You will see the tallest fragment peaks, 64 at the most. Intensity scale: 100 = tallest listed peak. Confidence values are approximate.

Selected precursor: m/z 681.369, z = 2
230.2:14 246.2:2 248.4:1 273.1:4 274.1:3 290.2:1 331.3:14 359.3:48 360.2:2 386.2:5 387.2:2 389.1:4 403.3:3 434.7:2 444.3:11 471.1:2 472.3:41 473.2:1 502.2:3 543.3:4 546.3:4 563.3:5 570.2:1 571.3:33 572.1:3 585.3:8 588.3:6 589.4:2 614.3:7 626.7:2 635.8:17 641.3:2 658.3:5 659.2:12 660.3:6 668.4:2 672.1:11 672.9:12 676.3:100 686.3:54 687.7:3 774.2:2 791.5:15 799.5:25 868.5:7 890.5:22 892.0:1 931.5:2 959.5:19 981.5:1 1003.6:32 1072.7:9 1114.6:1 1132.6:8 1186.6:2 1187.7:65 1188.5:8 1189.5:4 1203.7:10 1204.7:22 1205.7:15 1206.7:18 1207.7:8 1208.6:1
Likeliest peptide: [TMT6plex]-EIVDLC[Carbamidomethyl]LDR
How sure: confident
Monoisotopic mass: 1360.7223 Da | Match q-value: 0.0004 | Taxon: Paratrimastix pyriformis | Order taken from the database: none
Peak annotations: y2 (290.2), y3 (403.3), y4 (563.3), y5 (676.3), y6 (791.5), y7 (890.5), y8 (1003.6), y8²⁺ (502.2), b1 (359.3), b2 (472.3), b3 (571.3), b4 (686.3), b5 (799.5), b6 (959.5), b7 (1072.7), b8 (1187.7), y3-NH3 (386.2), y4-NH3 (546.3), y5-NH3 (659.2), b4-H2O (668.4), a1 (331.3), a2 (444.3), a3 (543.3), a6 (931.5), p-H2O²⁺ (672.1), b1+i (360.2), y3-NH3+i (387.2), b2+i (473.2), b3+i (572.1), y5-NH3+i (660.3), b8+i (1188.5)

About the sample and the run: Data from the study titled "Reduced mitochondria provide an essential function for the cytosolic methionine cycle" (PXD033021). Organism(s): Paratrimastix pyriformis. Recorded for this sample: material: cells; tmt channels: differential centrifugation subcellular fractions (LOPIT). enzyme=trypsin. Mass spectrometer: Orbitrap Fusion. Fragmentation method: CID. MS2 resolution: low (0.5 m/z tolerance).